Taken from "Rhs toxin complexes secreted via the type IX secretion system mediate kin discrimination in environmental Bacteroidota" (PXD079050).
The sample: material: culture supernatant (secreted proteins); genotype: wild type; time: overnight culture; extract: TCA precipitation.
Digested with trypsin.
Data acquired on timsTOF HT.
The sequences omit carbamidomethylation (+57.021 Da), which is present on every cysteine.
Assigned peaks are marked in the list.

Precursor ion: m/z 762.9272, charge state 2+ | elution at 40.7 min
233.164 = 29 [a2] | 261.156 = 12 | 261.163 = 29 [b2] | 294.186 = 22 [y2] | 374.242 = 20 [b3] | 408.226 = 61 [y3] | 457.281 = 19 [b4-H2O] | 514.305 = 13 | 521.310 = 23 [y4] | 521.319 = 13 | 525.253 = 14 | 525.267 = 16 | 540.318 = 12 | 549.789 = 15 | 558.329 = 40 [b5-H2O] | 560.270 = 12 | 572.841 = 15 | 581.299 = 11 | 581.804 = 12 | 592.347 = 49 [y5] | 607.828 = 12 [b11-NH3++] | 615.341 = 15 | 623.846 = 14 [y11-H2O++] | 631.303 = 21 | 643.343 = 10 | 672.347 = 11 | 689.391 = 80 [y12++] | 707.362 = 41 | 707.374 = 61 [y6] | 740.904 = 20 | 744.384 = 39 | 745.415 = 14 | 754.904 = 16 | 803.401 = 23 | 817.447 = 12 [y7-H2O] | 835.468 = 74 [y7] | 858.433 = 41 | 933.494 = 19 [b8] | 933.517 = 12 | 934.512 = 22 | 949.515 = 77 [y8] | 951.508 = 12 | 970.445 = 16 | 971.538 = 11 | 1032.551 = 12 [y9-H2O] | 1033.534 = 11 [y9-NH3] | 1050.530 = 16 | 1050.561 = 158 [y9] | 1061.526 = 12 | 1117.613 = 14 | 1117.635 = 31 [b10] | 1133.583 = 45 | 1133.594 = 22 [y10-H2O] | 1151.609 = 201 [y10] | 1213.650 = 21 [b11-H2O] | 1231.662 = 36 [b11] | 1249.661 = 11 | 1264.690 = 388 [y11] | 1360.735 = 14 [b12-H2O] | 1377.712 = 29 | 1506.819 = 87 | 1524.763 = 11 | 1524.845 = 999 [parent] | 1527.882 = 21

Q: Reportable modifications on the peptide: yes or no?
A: No modifications to list.

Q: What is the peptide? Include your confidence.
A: FLITTNKDALNFK
Est. probability: 0.99

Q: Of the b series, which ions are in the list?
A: b2, b3, b8, b10 and b11.

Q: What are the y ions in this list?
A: y2, y3, y4, y5, y6, y7, y8, y9, y10, y11 and y12.

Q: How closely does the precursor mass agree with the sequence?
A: Taking 762.9247 as the calculated m/z, the error equals +3.3 ppm.

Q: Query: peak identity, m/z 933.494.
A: The identity of the m/z 933.494 peak is b8: the first 8 residues (FLITTNKD), charge 1+.